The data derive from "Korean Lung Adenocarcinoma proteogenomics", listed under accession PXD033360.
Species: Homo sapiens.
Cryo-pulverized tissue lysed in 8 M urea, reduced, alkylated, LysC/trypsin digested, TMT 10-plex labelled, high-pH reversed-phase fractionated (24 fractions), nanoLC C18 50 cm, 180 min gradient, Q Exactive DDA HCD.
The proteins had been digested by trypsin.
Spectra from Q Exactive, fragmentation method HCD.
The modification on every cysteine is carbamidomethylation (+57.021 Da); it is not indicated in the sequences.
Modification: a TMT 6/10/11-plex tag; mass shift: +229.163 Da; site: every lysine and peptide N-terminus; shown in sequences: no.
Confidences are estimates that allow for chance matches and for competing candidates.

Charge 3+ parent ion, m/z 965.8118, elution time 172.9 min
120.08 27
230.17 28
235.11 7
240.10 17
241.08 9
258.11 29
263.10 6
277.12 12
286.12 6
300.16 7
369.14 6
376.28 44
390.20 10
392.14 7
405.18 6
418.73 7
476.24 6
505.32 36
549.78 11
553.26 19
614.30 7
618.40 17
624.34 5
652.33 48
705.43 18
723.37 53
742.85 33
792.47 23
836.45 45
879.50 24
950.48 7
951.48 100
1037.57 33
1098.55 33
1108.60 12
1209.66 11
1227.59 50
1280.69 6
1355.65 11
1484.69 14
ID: CYVALDFEQEMATAASSSSLEK
Estimated confidence: 99%
Alternatives: none
Modifications: only the fixed ones; Theoretical neutral mass: 2894.4084 Da; Precursor mass error: +1.8 ppm; Explained intensity: 89%; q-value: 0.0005; Measured neutral mass: 2894.414 Da; Order taken from the database: A15-S16
Annotated peaks:
120.08,imm F
230.17,intact tag
235.11,int DF-28
240.10,int EQ-18
258.11,int EQ
263.10,int DF
277.12,int FE
300.16,int ALD
376.28,y1
390.20,b1
392.14,int DFE
405.18,int FEQ
505.32,y2
553.26,b2
618.40,y3
624.34,a3
652.33,b3
705.43,y4
723.37,b4
792.47,y5
836.45,b5
879.50,y6
951.48,b6
1037.57,y8
1098.55,b7
1108.60,y9
1209.66,y10
1227.59,b8
1280.69,y11
1355.65,b9
1484.69,b10